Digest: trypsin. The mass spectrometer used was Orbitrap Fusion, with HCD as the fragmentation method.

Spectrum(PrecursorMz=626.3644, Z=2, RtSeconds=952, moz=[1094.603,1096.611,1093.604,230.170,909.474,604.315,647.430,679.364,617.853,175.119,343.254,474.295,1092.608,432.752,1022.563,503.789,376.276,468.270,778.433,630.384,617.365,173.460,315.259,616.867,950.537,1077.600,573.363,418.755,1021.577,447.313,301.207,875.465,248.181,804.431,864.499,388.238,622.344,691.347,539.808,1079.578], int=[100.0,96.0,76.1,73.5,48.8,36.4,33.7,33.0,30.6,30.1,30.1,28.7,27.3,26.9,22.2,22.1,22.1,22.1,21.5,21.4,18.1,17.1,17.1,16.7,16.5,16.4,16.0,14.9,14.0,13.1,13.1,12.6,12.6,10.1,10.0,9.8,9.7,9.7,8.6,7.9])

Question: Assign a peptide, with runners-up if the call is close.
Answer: [TMT6plex]-LMVGPHAAAR
Assignment confidence: secure

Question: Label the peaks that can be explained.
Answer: {"175.119": "y1", "622.344": "y6", "679.364": "y7", "778.433": "y8", "909.474": "y9", "343.254": "b1", "474.295": "b2", "573.363": "b3", "630.384": "b4", "864.499": "b6", "432.752": "b6 2+", "468.270": "b7 2+", "503.789": "b8 2+", "1077.600": "b9", "315.259": "a1", "617.365": "parent-H2O 2+", "617.853": "parent-NH3 2+", "230.170": "cleaved tag"}

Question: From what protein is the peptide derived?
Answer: Cancer/testis antigen 47A (CT47A1, Q5JQC4), residues 150 to 159.

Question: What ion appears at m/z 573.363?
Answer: That peak, m/z 573.363, is b3: the first 3 residues (LMV), charge 1+.